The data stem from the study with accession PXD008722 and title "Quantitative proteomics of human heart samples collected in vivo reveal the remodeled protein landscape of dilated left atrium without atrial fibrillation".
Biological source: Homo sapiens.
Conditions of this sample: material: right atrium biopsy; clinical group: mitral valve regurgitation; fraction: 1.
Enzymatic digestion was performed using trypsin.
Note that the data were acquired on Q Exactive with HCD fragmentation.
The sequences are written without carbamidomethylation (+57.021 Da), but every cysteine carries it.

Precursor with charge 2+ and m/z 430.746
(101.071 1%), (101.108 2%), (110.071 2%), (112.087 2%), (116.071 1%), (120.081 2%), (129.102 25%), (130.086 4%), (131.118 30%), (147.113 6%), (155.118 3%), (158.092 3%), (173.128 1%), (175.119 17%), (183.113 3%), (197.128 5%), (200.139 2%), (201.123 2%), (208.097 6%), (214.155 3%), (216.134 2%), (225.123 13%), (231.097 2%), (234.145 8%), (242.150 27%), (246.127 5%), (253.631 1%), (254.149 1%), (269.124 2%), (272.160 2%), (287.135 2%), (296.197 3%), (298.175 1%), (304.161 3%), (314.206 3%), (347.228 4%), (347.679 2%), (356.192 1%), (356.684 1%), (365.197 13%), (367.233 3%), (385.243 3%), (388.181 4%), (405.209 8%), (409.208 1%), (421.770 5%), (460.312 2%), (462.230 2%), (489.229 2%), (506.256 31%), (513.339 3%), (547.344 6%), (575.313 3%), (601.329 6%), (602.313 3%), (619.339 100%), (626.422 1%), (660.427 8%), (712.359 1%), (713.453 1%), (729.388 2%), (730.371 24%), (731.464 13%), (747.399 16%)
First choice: LQLTTER
Probability: 0.99
Other contenders: none close
Mods: none | Molecular formula: C36H65N11O13 | Share of listed intensity explained: 61% | Source protein: Cullin-5 (CUL5, Q93034) | Location: 692-698 | Protein's organism: Homo sapiens
Marked peaks: 175.119 is y1 | 304.161 is y2 | 405.209 is y3 | 506.256 is y4 | 253.631 is y4²⁺ | 619.339 is y5 | 747.399 is y6 | 242.150 is b2 | 158.092 is y1-NH3 | 287.135 is y2-NH3 | 388.181 is y3-NH3 | 489.229 is y4-NH3 | 601.329 is y5-H2O | 602.313 is y5-NH3 | 729.388 is y6-H2O | 730.371 is y6-NH3 | 365.197 is y6-H2O²⁺ | 225.123 is b2-NH3 | 214.155 is a2 | 231.097 is int TE | 101.071 is imm. Q | 112.087 is imm. R-NH3